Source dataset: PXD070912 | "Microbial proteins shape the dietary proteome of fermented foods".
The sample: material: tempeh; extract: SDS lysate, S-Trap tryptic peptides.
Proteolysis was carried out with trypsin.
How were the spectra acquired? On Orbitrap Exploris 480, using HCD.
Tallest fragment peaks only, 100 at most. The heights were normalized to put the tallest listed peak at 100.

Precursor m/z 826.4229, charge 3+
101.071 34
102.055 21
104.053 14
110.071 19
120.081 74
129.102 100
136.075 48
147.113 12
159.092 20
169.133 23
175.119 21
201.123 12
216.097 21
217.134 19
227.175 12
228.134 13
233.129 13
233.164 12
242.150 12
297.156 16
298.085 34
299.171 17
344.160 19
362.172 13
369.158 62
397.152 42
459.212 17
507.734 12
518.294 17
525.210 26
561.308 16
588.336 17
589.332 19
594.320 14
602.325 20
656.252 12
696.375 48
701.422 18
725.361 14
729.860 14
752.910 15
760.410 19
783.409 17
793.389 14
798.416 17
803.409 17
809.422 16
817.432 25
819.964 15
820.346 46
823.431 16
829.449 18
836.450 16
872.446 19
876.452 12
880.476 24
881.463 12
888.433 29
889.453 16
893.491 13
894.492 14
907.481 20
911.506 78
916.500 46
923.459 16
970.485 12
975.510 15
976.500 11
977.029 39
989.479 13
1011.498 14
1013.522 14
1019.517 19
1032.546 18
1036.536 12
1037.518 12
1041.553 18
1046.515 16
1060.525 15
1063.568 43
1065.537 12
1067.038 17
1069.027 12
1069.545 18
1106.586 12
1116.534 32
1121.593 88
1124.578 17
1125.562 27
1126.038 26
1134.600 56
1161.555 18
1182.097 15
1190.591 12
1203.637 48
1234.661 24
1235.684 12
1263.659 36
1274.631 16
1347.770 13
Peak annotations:
147.113: y1 +K
594.320: y6
836.450: y8 +LE
907.481: y9 +A
1106.586: y11 +AQ
1203.637: y12 +P
602.325: y12++
829.449: y16++
820.346: b7
459.212: b8++ +P
507.734: b9++ +P
1161.555: b10 +F
1274.631: b11 +L
129.102: y1-H2O
101.071: Q immonium
102.055: E immonium
110.071: H immonium
120.081: F immonium
136.075: Y immonium
Peptide call: DFHGSYIPPFLPAQALEGFGVSK (prob. 90%)
Modified residues: none
Precursor mass error: +1.7 ppm
Cleavages seen: 10 of 22
Measured neutral mass: 2476.247 Da